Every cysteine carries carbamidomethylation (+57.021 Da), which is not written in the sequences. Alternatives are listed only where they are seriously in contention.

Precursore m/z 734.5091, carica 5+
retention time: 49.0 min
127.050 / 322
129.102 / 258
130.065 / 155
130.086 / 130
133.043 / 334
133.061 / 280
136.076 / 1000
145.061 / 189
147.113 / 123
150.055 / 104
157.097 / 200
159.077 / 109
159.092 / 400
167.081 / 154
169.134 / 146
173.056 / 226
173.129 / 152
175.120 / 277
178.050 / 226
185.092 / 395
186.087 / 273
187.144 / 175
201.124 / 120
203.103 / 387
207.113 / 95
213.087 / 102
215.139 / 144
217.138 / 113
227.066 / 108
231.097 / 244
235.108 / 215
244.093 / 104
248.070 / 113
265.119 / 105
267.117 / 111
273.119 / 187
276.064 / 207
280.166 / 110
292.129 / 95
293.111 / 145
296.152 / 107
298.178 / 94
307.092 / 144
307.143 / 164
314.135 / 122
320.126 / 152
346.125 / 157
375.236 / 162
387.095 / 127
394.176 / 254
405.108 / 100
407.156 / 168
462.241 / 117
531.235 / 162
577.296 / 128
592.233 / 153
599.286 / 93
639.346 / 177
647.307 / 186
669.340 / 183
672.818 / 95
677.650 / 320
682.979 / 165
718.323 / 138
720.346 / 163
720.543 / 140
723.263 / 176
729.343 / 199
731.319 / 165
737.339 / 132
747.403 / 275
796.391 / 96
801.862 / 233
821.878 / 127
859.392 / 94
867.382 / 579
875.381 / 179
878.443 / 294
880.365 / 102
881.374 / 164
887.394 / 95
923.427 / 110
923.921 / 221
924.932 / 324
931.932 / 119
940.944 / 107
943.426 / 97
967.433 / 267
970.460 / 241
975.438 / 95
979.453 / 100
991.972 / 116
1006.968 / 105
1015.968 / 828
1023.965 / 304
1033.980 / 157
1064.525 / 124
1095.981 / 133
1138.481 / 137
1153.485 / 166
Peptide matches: {"GDFSGQM[Oxidation]YETTEDCPSIMEQ[Deamidated]FHMREIHSCK picked at isotope +1": "fairly confident"}
Formula: C152H227N41O55S5 | Explained intensity: 39% | Taxon: Homo sapiens | Neutral mass: 3667.509 Da (M+1 peak)
What each peak is: 129.10 is y1-H2O, 130.09 is y1-NH3, 133.04 is imm C(cam), 136.08 is imm Y, 145.06 is a2, 147.11 is y1, 173.06 is b2, 273.12 is internal SGQ, 280.17 is internal PSI-H2O, 292.13 is a3, 298.18 is internal PSI, 307.14 is y2, 320.13 is b3, 346.13 is internal TED, 387.10 is internal EDC-H2O, 394.18 is y3, 405.11 is internal EDC, 407.16 is b4, 531.24 is y4, 592.23 is b6, 599.29 is y9++, 672.82 is y10++, 677.65 is y16+++, 737.34 is y11++, 801.86 is y12++, 867.38 is y13++, 923.92 is y14++, 967.43 is y15++, 1006.97 is y16-H2O++, 1015.97 is y16++, 1095.98 is y17++, 1153.49 is y18++

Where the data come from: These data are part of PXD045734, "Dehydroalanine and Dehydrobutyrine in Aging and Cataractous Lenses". The origin of the sample is Homo sapiens. Proteins were digested with trypsin. MS/MS on Q Exactive, fragmentation by HCD.